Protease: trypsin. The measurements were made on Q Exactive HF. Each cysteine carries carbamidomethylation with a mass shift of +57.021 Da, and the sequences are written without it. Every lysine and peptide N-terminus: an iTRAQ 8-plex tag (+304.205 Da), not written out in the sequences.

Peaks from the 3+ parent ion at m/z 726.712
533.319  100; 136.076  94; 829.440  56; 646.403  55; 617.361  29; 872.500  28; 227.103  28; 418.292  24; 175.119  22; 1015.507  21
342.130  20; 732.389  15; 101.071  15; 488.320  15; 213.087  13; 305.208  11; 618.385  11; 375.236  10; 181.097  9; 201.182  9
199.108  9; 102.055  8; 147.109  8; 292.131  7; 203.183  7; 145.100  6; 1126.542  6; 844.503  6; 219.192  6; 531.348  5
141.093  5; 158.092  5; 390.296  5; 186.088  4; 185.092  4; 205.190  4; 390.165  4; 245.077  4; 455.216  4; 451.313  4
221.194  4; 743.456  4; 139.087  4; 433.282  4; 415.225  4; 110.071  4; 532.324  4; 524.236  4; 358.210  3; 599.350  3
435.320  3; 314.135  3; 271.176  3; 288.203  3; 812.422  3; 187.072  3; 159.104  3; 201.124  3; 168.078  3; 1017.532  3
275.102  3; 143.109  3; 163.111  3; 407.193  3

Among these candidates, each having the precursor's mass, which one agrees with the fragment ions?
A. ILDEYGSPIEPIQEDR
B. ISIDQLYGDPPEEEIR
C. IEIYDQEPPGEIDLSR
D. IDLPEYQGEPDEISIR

Final answer: D, IDLPEYQGEPDEISIR. Counting the matched b and y ions gives 3 for A, 3 for B, 4 for C and 14 for D.

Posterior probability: 0.99
Annotation: 101.071 = Q immonium, 102.055 = E immonium, 136.076 = Y immonium, 158.092 = y1-NH3, 175.119 = y1, 185.092 = PD-CO internal, 186.088 = QG internal, 187.072 = GE internal, 199.108 = PE-CO internal, 201.124 = IS internal, 213.087 = PD internal, 227.103 = PE internal, 245.077 = DE internal, 271.176 = y2-NH3, 288.203 = y2, 292.131 = YQ internal, 342.130 = EPD internal, 358.210 = y3-NH3, 375.236 = y3, 390.165 = PEY internal, 390.296 = a1, 415.225 = y7^2+, 418.292 = b1, 455.216 = DLPE internal, 488.320 = y4, 533.319 = b2, 599.350 = y5-H2O, 617.361 = y5, 646.403 = b3, 732.389 = y6, 743.456 = b4, 812.422 = y7-NH3, 829.440 = y7, 844.503 = a5, 872.500 = b5, 1015.507 = y9, 1126.542 = y10-NH3